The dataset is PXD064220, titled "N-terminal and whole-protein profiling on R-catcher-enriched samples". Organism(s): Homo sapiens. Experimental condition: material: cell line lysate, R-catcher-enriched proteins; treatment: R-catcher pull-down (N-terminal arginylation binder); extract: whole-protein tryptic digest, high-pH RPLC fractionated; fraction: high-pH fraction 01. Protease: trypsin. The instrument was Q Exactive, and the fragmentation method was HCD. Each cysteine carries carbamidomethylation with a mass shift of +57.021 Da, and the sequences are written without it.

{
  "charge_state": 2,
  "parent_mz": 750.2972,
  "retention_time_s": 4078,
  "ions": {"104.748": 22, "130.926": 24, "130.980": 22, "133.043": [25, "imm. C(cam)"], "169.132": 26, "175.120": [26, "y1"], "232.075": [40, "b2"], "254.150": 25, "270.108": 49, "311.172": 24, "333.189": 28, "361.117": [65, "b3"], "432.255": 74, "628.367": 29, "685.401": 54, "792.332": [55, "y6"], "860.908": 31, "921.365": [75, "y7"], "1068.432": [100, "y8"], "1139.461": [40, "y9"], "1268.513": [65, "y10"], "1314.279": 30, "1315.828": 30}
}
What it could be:
1) ACEAFEAQECER (99%)
PTMs: only the fixed ones
Chemical formula: C59H90N18O24S2
Mass error: -1.2 ppm
Matched intensity: 51%
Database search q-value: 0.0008
Source protein: Proline-serine-threonine phosphatase-interacting protein 2 (PSTPIP2, Q9H939)
Species: Homo sapiens